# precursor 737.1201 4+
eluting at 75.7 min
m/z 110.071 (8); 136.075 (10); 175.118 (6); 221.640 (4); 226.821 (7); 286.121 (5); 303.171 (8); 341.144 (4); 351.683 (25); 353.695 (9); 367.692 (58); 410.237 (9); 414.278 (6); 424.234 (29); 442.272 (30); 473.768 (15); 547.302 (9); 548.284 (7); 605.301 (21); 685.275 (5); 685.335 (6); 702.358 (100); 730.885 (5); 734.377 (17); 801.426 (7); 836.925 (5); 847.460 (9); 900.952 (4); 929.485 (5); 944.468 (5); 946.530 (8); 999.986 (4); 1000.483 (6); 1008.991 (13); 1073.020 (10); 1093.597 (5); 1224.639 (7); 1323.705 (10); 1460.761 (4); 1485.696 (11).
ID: [TMTpro]-HYEIVFMVHPDQSEQVPGMIER, probability 0.99
Formula: C125[13C]7H202N32[15N]2O38S2
Explained intensity: 95%
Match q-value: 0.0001
Order not shown by the fragments: P10-D11, M19-E21
Fragment ions: 110.071 is H immonium | 136.075 is Y immonium | 175.118 is y1 | 221.640 is b1^2 | 286.121 is PGM internal | 303.171 is b2^2 | 341.144 is PDQ internal | 351.683 is y6^2 | 367.692 is b3^2 | 414.278 is a1 | 424.234 is b4^2 | 442.272 is b1 | 473.768 is b5^2 | 547.302 is b6^2 | 548.284 is y4 | 605.301 is y5 | 685.275 is PDQSEQ internal | 685.335 is y6-17 | 702.358 is y6 | 730.885 is b9^2 | 734.377 is b3 | 801.426 is y7 | 836.925 is b11^2 | 847.460 is b4 | 900.952 is b12^2 | 929.485 is y8 | 944.468 is b13^2 | 946.530 is b5 | 999.986 is b14-18^2 | 1000.483 is b14-18^2+i | 1008.991 is b14^2 | 1073.020 is b15^2 | 1093.597 is b6 | 1224.639 is b7 | 1323.705 is b8 | 1460.761 is b9 | 1485.696 is y13

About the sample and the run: The protein sample was treated with trypsin for digestion. MS/MS acquired on Orbitrap Fusion Lumos.